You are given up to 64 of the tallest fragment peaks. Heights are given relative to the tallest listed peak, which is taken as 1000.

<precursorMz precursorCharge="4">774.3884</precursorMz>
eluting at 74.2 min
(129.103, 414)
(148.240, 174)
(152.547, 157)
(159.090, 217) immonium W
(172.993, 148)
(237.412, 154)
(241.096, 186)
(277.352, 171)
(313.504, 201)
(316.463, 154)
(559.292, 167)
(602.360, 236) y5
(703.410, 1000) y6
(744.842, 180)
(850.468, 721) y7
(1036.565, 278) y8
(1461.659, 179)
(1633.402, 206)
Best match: EGAQKEGLMLDSHEELYKWFTSQVIR
Confidence in the match: 0.60

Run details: organism=Homo sapiens. Sample conditions: run type: fraction series; material: kidney cortex biopsy, pooled; fraction: gel slice 03. Protease used: trypsin. The data come from Q Exactive HF.